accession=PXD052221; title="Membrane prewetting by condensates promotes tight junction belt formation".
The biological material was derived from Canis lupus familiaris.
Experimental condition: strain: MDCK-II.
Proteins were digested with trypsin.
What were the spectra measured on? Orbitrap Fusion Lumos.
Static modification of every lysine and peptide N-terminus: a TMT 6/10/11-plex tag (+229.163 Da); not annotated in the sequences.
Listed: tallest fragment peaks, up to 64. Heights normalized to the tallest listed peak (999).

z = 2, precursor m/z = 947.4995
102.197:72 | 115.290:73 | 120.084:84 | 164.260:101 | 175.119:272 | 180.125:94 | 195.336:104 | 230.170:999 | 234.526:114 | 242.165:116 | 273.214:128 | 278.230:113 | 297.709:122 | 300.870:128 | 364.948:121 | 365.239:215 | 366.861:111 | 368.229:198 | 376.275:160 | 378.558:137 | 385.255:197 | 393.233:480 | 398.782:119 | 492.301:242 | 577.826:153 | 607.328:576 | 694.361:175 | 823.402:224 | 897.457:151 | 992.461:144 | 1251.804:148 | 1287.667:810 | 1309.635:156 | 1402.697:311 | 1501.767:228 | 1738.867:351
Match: YVDSEGH[Oxidation]LYTVPIR
Confidence in the match: likely, 70%
Alternatives: anything else (unlikely, 30%)
Measured neutral mass: 1892.984 Da
Assignments: 175.12 y1 | 385.26 y3 | 1287.67 y11 | 1402.70 y12 | 1501.77 y13 | 393.23 b1 | 492.30 b2 | 607.33 b3 | 694.36 b4 | 823.40 b5 | 1309.64 b9 | 368.23 y3-NH3 | 365.24 a1 | 230.17 tag ion